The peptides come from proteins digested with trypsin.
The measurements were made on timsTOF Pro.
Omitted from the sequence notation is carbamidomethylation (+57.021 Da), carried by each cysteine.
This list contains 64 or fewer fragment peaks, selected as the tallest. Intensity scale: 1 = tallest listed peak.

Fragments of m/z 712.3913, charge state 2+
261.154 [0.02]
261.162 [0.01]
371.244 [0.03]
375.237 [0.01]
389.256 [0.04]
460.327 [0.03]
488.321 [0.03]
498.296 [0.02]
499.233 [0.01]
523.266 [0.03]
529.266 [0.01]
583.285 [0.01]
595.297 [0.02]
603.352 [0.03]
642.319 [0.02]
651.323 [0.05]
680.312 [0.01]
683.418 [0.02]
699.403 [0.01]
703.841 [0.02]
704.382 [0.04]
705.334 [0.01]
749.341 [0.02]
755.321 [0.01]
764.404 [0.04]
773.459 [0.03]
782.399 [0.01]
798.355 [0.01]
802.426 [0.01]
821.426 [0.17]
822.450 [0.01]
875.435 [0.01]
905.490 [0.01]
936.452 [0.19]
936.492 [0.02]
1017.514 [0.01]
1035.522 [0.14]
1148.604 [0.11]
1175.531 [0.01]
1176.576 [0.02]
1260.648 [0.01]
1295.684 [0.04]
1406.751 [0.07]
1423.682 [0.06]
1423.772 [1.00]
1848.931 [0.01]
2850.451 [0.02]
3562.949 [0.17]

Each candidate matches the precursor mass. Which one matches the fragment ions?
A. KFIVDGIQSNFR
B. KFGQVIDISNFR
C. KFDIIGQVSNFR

A, that is, KFIVDGIQSNFR.

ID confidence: 0.99
Assigned peaks:
m/z 523.266: y4
m/z 651.323: y5
m/z 764.404: y6
m/z 821.426: y7
m/z 936.452: y8
m/z 1035.522: y9
m/z 1148.604: y10
m/z 1295.684: y11
m/z 389.256: b3
m/z 488.321: b4
m/z 603.352: b5
m/z 773.459: b7
m/z 1017.514: y9-H2O
m/z 371.244: b3-H2O
m/z 460.327: a4
m/z 1423.772: parent